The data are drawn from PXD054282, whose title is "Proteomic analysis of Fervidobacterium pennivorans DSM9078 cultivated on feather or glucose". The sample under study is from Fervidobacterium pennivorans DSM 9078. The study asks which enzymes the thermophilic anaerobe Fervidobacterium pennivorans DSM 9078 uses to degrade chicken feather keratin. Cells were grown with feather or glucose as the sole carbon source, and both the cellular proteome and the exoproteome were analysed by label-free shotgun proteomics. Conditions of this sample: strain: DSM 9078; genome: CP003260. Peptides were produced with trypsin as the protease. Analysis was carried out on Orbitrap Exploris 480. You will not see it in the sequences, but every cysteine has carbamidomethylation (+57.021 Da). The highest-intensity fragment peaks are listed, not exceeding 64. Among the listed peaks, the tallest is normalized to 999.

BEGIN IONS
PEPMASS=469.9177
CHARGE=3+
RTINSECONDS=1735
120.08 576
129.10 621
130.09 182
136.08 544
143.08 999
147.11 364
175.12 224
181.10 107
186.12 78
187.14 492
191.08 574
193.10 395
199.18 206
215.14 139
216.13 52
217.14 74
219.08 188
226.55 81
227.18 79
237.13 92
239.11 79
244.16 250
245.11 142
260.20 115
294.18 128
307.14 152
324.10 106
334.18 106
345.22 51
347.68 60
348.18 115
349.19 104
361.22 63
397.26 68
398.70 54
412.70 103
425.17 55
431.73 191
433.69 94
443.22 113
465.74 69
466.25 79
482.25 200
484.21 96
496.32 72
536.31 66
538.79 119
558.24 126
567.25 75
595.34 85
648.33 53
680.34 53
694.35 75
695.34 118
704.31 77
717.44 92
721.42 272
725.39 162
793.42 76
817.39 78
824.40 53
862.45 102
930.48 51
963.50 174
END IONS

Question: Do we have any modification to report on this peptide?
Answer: No.

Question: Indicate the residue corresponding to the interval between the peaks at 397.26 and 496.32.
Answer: The peaks are 99.06 apart, matching valine (V) with residue mass 99.07.

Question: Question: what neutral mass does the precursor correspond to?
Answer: 1406.731 Da, i.e. (m/z − 1.00728) × 3.

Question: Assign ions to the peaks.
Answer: 147.11 = y1 +K, 260.20 = y2 +I, 397.26 = y3 +H, 496.32 = y4 +V, 725.39 = y6 +ND, 862.45 = y7 +H, 431.73 = y7++, 963.50 = y8 +T, 482.25 = y8++, 538.79 = y9++ +I, 595.34 = y10++ +I, 219.08 = b2 +SM, 129.10 = y1-H2O, 130.09 = y1-NH3, 191.08 = a2

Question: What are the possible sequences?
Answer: SMIITHNDVHIK
Estimated probability: 0.99

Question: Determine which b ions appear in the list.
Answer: b2.